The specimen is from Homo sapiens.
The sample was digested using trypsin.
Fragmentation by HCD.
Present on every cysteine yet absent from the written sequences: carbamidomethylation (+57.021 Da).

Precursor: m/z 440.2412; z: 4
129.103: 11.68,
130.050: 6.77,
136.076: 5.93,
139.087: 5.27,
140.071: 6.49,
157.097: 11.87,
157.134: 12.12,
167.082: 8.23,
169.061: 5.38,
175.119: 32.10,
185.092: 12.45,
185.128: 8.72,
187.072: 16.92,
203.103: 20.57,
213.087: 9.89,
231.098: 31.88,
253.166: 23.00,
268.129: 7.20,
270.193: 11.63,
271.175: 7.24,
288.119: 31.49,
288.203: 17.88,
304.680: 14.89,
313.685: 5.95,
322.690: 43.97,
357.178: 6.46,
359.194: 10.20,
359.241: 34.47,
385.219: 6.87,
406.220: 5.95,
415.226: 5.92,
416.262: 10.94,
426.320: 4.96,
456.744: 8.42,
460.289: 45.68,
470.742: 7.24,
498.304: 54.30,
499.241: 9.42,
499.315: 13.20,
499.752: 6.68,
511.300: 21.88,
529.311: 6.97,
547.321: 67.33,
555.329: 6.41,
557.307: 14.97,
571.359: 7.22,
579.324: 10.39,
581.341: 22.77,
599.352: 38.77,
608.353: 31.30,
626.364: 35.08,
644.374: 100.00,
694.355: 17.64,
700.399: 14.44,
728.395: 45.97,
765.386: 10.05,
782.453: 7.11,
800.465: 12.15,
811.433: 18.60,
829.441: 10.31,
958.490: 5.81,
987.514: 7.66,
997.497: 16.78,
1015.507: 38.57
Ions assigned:
y1	175.12
y2	288.20
y3	359.24
y4	460.29
y5	547.32
y6	644.37
y6^2+	322.69
y8	800.47
b2	270.19
b4	498.30
b5	599.35
b6	728.40
b7	829.44
b7^2+	415.23
b8	958.49
b9	1015.51
y2-NH3	271.18
y5-H2O	529.31
y6-H2O	626.36
y6-H2O^2+	313.69
y8-H2O	782.45
y9-NH3^2+	456.74
b2-NH3	253.17
b5-H2O	581.34
b7-H2O	811.43
b7-H2O^2+	406.22
b8-H2O^2+	470.74
b9-H2O	997.50
a5	571.36
a6	700.40
a9	987.51
int. GV-CO	129.10
int. GV	157.10
int. AI-CO	157.13
int. PS-H2O	167.08
int. EG-H2O	169.06
int. PS	185.09
int. AI	185.13
int. EG	187.07
int. TE-CO	203.10
int. TE-H2O	213.09
int. TE	231.10
int. TEG	288.12
int. PSTA	357.18
int. RLD	385.22
Assignment: IRLDTETEGVPSTAIR
Confidence: 99%
PTMs: none; Elemental formula: C74H128N22O27; Calculated mass: 1756.9319 Da; Precursor mass error: +2.1 ppm; Source protein: Cyclin-dependent kinase 2 (CDK2, P24941); Location: 35-50; Taxon: Homo sapiens; Observed mass: 1756.936 Da